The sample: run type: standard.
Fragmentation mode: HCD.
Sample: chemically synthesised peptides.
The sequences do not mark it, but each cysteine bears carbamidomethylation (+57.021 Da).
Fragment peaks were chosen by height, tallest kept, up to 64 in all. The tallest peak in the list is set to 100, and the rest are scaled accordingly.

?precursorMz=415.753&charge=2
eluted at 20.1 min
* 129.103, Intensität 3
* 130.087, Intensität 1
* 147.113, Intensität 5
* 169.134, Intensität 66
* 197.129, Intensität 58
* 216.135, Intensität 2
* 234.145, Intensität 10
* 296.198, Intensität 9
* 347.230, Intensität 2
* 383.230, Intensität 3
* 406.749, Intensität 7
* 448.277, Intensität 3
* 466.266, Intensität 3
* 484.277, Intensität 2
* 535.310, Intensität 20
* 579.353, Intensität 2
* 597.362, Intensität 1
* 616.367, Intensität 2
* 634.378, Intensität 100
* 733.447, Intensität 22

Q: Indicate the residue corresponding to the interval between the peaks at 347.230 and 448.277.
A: The gap is 101.047, which matches threonine (T), residue mass 101.048.

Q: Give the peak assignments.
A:
147.113: y1 +K
234.145: y2 +S
347.230: y3 +I
448.277: y4 +T
535.310: y5 +S
634.378: y6 +V
733.447: y7 +V
197.129: b2 +PV
296.198: b3 +V
383.230: b4 +S
484.277: b5 +T
597.362: b6 +I
129.103: y1-H2O
130.087: y1-NH3
216.135: y2-H2O
616.367: y6-H2O
466.266: b5-H2O
579.353: b6-H2O
169.134: a2
406.749: precursor-H2O++

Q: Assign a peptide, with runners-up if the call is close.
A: PVVSTISK
Estimated probability: 99%
Also possible: none in contention

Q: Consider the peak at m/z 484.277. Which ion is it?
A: Ion: b5. m/z: 484.277. Corresponds to the first 5 residues (PVVST), charge 1+.

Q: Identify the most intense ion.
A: The peak at m/z 634.378 is assigned to y6, which represents the last 6 residues (VSTISK), charge 1+.

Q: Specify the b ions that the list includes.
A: b2, b3, b4, b5 and b6.

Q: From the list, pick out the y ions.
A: y1, y2, y3, y4, y5, y6 and y7.